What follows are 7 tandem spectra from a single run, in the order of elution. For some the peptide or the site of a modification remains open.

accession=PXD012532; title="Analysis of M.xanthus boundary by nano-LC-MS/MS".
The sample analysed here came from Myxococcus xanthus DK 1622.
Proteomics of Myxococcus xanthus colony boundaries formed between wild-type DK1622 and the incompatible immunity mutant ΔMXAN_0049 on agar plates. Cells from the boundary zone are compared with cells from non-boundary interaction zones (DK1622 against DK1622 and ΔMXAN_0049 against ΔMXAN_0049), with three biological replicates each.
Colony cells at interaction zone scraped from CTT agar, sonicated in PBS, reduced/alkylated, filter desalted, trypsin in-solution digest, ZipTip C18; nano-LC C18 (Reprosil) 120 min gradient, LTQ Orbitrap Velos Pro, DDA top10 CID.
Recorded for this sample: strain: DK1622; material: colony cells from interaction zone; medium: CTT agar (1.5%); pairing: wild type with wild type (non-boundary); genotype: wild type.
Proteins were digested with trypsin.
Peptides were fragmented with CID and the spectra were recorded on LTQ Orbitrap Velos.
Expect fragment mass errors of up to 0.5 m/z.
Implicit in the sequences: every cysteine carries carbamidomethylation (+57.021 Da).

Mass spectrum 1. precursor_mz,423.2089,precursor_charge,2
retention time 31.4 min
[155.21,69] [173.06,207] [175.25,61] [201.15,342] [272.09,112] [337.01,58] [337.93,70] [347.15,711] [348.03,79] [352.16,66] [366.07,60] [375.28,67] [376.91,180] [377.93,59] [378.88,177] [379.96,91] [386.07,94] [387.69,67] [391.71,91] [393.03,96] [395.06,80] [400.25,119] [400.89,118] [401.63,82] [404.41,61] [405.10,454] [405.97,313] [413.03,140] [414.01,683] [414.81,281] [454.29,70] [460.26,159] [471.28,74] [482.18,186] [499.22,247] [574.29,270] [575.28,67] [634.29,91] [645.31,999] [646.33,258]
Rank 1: AEANIGDR (confidence 0.99)
Mass error: -0.8 ppm
Share of listed intensity explained: 60%
Cleavages seen: 6 of 7
Species: Myxococcus xanthus
Matched peaks:
[155.21,69][?] [173.06,207][a(2)] [175.25,61][y(1)] [201.15,342][b(2)] [272.09,112][b(3)] [337.01,58][?] [337.93,70][?] [347.15,711][y(3)] [348.03,79][?] [352.16,66][?] [366.07,60][?] [375.28,67][?] [376.91,180][?] [377.93,59][?] [378.88,177][?] [379.96,91][?] [386.07,94][b(4)] [387.69,67][y(7)++] [391.71,91][?] [393.03,96][?] [395.06,80][?] [400.25,119][?] [400.89,118][?] [401.63,82][?] [404.41,61][?] [405.10,454][?] [405.97,313][?] [413.03,140][?] [414.01,683][precursor-H2O++] [414.81,281][?] [454.29,70][?] [460.26,159][y(4)] [471.28,74][a(5)] [482.18,186][b(5)-NH3] [499.22,247][b(5)] [574.29,270][y(5)] [575.28,67][y(5) isotope] [634.29,91][?] [645.31,999][y(6)] [646.33,258][y(6) isotope]

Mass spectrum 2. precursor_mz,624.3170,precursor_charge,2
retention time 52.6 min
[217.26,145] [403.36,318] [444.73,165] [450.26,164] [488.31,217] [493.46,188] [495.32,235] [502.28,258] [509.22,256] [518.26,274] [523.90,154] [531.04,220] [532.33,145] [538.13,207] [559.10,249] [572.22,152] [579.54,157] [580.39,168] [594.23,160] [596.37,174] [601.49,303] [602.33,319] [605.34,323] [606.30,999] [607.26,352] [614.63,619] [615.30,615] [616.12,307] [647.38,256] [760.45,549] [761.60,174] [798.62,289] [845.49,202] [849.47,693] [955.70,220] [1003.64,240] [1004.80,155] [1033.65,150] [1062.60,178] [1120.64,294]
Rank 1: MIDKLEDVER (confidence 0.99)
Mass error: -2.6 ppm
Share of listed intensity explained: 38%
Cleavages seen: 7 of 9
Species: Myxococcus xanthus
Matched peaks:
[217.26,145][a(2)] [403.36,318][y(3)] [444.73,165][y(7)++] [450.26,164][?] [488.31,217][b(4)] [493.46,188][y(8)-H2O++] [495.32,235][?] [502.28,258][y(8)++] [509.22,256][?] [518.26,274][y(4)] [523.90,154][?] [531.04,220][?] [532.33,145][?] [538.13,207][?] [559.10,249][y(9)++] [572.22,152][?] [579.54,157][?] [580.39,168][?] [594.23,160][?] [596.37,174][?] [601.49,303][b(5)] [602.33,319][?] [605.34,323][?] [606.30,999][?] [607.26,352][?] [614.63,619][?] [615.30,615][precursor-H2O++] [616.12,307][?] [647.38,256][y(5)] [760.45,549][y(6)] [761.60,174][y(6) isotope] [798.62,289][?] [845.49,202][b(7)] [849.47,693][?] [955.70,220][?] [1003.64,240][y(8)] [1004.80,155][y(8) isotope] [1033.65,150][?] [1062.60,178][?] [1120.64,294][?]

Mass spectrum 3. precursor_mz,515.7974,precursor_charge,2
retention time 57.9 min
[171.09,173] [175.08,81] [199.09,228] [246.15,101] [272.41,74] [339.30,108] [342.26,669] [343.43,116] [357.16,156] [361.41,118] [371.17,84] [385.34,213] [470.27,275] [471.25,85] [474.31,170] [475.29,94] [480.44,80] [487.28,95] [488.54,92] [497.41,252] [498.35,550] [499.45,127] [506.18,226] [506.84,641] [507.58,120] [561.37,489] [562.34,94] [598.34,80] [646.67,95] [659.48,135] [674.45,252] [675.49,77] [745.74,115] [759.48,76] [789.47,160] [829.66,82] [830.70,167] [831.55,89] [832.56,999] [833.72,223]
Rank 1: VVSALSLDAR (confidence 0.99)
Mass error: -1.6 ppm
Share of listed intensity explained: 54%
Cleavages seen: 7 of 9
Species: Myxococcus xanthus
Matched peaks:
[171.09,173][a(2)] [175.08,81][y(1)] [199.09,228][b(2)] [246.15,101][y(2)] [272.41,74][y(5)-H2O++] [339.30,108][b(4)-H2O] [342.26,669][?] [343.43,116][?] [357.16,156][b(4)] [361.41,118][y(3)] [371.17,84][?] [385.34,213][?] [470.27,275][b(5)] [471.25,85][b(5) isotope] [474.31,170][y(4)] [475.29,94][?] [480.44,80][?] [487.28,95][?] [488.54,92][?] [497.41,252][?] [498.35,550][?] [499.45,127][?] [506.18,226][?] [506.84,641][precursor-H2O++] [507.58,120][?] [561.37,489][y(5)] [562.34,94][y(5) isotope] [598.34,80][?] [646.67,95][?] [659.48,135][?] [674.45,252][y(6)] [675.49,77][y(6) isotope] [745.74,115][?] [759.48,76][?] [789.47,160][?] [829.66,82][?] [830.70,167][?] [831.55,89][?] [832.56,999][y(8)] [833.72,223][y(8) isotope]

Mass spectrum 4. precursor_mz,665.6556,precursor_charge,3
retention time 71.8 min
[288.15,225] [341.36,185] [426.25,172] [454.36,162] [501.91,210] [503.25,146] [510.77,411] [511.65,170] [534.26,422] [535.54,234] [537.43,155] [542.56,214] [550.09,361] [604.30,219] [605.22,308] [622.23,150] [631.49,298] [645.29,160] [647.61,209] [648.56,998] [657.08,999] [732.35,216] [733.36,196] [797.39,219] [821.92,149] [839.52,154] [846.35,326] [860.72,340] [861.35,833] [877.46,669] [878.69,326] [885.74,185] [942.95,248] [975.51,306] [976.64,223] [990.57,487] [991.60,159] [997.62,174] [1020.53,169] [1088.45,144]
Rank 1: FAIADSQEIPTDCASLTR (confidence 0.60)
Matched peaks:
[288.15,225][?] [341.36,185][?] [426.25,172][?] [454.36,162][?] [501.91,210][y(9)-H2O++] [503.25,146][?] [510.77,411][y(9)++] [511.65,170][?] [534.26,422][?] [535.54,234][?] [537.43,155][?] [542.56,214][?] [550.09,361][?] [604.30,219][?] [605.22,308][b(6)] [622.23,150][?] [631.49,298][?] [645.29,160][b(12)++] [647.61,209][?] [648.56,998][?] [657.08,999][?] [732.35,216][?] [733.36,196][?] [797.39,219][?] [821.92,149][?] [839.52,154][?] [846.35,326][?] [860.72,340][b(16)++] [861.35,833][?] [877.46,669][?] [878.69,326][?] [885.74,185][?] [942.95,248][?] [975.51,306][b(9)] [976.64,223][b(9) isotope] [990.57,487][?] [991.60,159][?] [997.62,174][?] [1020.53,169][y(9)] [1088.45,144][?]

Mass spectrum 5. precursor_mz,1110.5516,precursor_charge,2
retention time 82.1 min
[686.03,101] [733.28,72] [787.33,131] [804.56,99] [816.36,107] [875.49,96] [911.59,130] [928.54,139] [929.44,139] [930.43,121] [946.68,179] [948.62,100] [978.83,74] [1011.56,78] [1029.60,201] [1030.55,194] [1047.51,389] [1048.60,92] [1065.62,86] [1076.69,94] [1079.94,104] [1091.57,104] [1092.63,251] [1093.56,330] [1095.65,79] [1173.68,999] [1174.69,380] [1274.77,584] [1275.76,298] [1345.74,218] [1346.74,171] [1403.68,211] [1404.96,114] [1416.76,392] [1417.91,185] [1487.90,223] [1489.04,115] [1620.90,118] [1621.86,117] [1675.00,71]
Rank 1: GDFGENLAAATPGAWTTSQVVK (confidence 0.90)
Mass error: +1.3 ppm
Share of listed intensity explained: 67%
Cleavages seen: 7 of 21
Species: Myxococcus xanthus
Matched peaks:
[686.03,101][?] [733.28,72][b(7)] [787.33,131][b(8)-NH3] [804.56,99][b(8)] [816.36,107][?] [875.49,96][b(9)] [911.59,130][?] [928.54,139][b(10)-H2O] [929.44,139][b(10)-NH3] [930.43,121][?] [946.68,179][?] [948.62,100][y(8)] [978.83,74][?] [1011.56,78][?] [1029.60,201][b(11)-H2O] [1030.55,194][?] [1047.51,389][b(11)] [1048.60,92][b(11) isotope] [1065.62,86][?] [1076.69,94][y(10)] [1079.94,104][?] [1091.57,104][?] [1092.63,251][?] [1093.56,330][?] [1095.65,79][?] [1173.68,999][y(11)] [1174.69,380][y(11) isotope] [1274.77,584][y(12)] [1275.76,298][y(12) isotope] [1345.74,218][y(13)] [1346.74,171][y(13) isotope] [1403.68,211][?] [1404.96,114][?] [1416.76,392][y(14)] [1417.91,185][y(14) isotope] [1487.90,223][y(15)] [1489.04,115][y(15) isotope] [1620.90,118][?] [1621.86,117][?] [1675.00,71][?]

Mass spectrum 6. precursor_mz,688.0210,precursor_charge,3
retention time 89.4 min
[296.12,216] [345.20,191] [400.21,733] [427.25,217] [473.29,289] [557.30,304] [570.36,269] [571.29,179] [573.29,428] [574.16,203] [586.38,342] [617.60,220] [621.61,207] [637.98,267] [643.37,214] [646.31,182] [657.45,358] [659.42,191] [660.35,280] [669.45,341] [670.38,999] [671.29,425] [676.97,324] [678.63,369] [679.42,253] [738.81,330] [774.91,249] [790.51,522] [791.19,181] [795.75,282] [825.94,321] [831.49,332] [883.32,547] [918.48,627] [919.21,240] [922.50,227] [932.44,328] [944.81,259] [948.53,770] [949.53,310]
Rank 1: LLDVCESDPAASFAIQGLR (confidence 0.90)
Mass error: +10.2 ppm
Share of listed intensity explained: 22%
Cleavages seen: 7 of 18
Species: Myxococcus xanthus
Matched peaks:
[296.12,216][?] [345.20,191][y(3)] [400.21,733][?] [427.25,217][?] [473.29,289][y(4)] [557.30,304][?] [570.36,269][?] [571.29,179][?] [573.29,428][?] [574.16,203][?] [586.38,342][y(5)] [617.60,220][?] [621.61,207][?] [637.98,267][?] [643.37,214][?] [646.31,182][?] [657.45,358][y(6)] [659.42,191][?] [660.35,280][?] [669.45,341][?] [670.38,999][?] [671.29,425][?] [676.97,324][?] [678.63,369][?] [679.42,253][?] [738.81,330][b(14)++] [774.91,249][?] [790.51,522][?] [791.19,181][?] [795.75,282][b(15)++] [825.94,321][?] [831.49,332][?] [883.32,547][?] [918.48,627][y(17)++] [919.21,240][?] [922.50,227][?] [932.44,328][b(8)] [944.81,259][b(18)++] [948.53,770][?] [949.53,310][?]

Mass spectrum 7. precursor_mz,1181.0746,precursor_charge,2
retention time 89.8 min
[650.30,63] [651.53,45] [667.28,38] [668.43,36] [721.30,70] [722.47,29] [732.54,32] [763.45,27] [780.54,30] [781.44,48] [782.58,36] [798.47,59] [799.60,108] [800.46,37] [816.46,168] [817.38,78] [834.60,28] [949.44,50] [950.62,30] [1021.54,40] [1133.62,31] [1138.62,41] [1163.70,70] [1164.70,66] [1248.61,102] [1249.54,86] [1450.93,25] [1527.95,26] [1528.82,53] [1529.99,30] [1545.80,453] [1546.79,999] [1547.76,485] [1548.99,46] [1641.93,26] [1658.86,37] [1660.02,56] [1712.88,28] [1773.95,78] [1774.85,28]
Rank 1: AETSSLNIPTVDLADLASDDSAR (confidence 0.90)
Mass error: +0.1 ppm
Share of listed intensity explained: 39%
Cleavages seen: 8 of 22
Species: Myxococcus xanthus
Matched peaks:
[650.30,63][y(6)] [651.53,45][?] [667.28,38][?] [668.43,36][?] [721.30,70][y(7)] [722.47,29][y(7) isotope] [732.54,32][?] [763.45,27][?] [780.54,30][?] [781.44,48][?] [782.58,36][?] [798.47,59][b(8)-H2O] [799.60,108][b(8)-NH3] [800.46,37][b(8)-NH3 isotope] [816.46,168][b(8)] [817.38,78][?] [834.60,28][y(8)] [949.44,50][y(9)] [950.62,30][y(9) isotope] [1021.54,40][y(20)-H2O++] [1133.62,31][y(11)] [1138.62,41][?] [1163.70,70][?] [1164.70,66][?] [1248.61,102][y(12)] [1249.54,86][y(12) isotope] [1450.93,25][?] [1527.95,26][?] [1528.82,53][y(15)-NH3] [1529.99,30][y(15)-NH3 isotope] [1545.80,453][y(15)] [1546.79,999][?] [1547.76,485][?] [1548.99,46][?] [1641.93,26][y(16)-NH3] [1658.86,37][y(16)] [1660.02,56][?] [1712.88,28][?] [1773.95,78][?] [1774.85,28][?]